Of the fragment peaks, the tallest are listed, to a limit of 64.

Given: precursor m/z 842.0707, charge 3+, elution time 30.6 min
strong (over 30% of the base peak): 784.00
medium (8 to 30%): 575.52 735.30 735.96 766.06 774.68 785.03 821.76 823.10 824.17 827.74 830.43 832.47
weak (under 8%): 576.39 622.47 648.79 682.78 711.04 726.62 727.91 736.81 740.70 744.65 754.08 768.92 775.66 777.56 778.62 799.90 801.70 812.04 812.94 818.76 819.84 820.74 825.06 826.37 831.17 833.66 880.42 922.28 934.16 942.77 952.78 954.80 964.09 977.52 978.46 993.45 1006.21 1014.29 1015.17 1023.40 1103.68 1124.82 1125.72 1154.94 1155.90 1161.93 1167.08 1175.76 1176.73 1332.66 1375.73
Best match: AGMGYTGSHDLRELREEAQFTR
Est. probability: 90%
Modified residues: none; Elemental formula: C106H166N34O36S; Calculated monoisotopic mass: 2523.1925 Da; Intensity explained: 39%; Organism: Staphylococcus aureus
Peaks accounted for: 575.52 y(9)++, 622.47 y(5)+, 735.96 b(14)-H2O++, 774.68 y(12)++, 784.00 b(21)+++, 823.10 b(15)++ or y(13)-H2O++, 880.42 y(7)+, 977.52 b(10)+, 978.46 b(10)+ 13C, 1375.73 b(13)+

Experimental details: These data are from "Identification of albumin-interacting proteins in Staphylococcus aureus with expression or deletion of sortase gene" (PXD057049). The origin of the sample is Staphylococcus aureus. Conditions of this sample: genotype: wild type; treatment: albumin bait; extract: albumin pull-down. The digestion used trypsin. Run on LTQ Orbitrap Elite, fragmented with CID. Fragment masses are of low resolution, good to about 0.5 m/z.